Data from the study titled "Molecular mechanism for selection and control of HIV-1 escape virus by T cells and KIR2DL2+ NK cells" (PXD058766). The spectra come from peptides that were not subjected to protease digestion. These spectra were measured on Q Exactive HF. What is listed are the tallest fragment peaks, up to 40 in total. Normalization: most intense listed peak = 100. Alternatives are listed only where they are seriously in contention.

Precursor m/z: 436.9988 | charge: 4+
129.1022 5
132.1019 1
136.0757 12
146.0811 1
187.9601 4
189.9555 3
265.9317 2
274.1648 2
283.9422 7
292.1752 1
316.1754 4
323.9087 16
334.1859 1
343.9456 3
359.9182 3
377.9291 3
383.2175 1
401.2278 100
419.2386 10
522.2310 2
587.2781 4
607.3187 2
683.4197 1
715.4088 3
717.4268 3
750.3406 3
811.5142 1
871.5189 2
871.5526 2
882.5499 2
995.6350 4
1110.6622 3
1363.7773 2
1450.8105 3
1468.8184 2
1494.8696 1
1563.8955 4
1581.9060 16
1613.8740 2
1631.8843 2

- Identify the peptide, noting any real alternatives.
  YSRDLDLAKKKHASL
Conf.: 99%

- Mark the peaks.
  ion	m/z
y1	132.1019
y6	683.4197
y7	811.5142
y8	882.5499
y9	995.6350
y10	1110.6622
y13	1494.8696
y14	1581.9060
b4	522.2310
b6	750.3406
b14	1613.8740
y14-H2O	1563.8955
Y immonium	136.0757

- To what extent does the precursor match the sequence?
  The mass error is +1.7 ppm, as the calculated m/z is 436.9981.

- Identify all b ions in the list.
  b4, b6 and b14.